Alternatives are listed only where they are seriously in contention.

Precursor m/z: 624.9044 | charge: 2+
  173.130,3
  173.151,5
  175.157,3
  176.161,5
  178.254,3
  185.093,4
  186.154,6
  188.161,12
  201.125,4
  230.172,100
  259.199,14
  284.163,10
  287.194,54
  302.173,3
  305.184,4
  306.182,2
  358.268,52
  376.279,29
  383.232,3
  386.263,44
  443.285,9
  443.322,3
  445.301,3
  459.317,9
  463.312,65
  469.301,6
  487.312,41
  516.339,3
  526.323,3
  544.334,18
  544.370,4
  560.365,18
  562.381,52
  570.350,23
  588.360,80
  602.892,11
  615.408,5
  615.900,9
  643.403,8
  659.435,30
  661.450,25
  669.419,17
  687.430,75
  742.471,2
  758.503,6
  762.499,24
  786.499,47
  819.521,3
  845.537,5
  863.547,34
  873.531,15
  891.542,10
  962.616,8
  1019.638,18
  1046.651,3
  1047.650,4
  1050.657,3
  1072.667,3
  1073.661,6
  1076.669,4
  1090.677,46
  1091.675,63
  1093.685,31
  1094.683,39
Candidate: [TMT6plex]-GVTTVVSK[TMT6plex]
Estimated probability: 99%
Modifications: a TMT 6/10/11-plex tag on the N-terminus and a TMT 6/10/11-plex tag on K8
Calculated mass: 1247.7855 Da
Error: +7.0 ppm
Share of listed intensity explained: 73%
Bond coverage: 7 of 7
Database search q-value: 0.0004
From protein: Pantothenate synthetase (panC, B8FZE0)
Protein's organism: Desulfitobacterium hafniense
Neutral mass: 1247.794 Da
What each peak is:
173.130 internal-VT-28
201.125 internal-VT
230.172 intact tag
259.199 a1
284.163 internal-VTT-18
287.194 b1
302.173 internal-VTT
358.268 a2
376.279 y1
386.263 b2
445.301 y2-18
459.317 a3
463.312 y2
469.301 b3-18
487.312 b3
544.370 y3-18
560.365 a4
562.381 y3
570.350 b4-18
588.360 b4
615.900 precursor-18(2+)
659.435 a5
661.450 y4
669.419 b5-18
687.430 b5
758.503 a6
762.499 y5
786.499 b6
845.537 y6-18
863.547 y6
873.531 b7
962.616 y7

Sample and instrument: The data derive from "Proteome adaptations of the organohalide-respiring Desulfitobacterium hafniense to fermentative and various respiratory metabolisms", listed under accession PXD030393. Biological source: Desulfitobacterium hafniense DCB-2. Sample conditions: strain: DCB-2; material: cells; extract: OFF-Gel peptide fraction; fraction: 12. Digestion: trypsin. Which instrument and fragmentation? Orbitrap Fusion Lumos and HCD.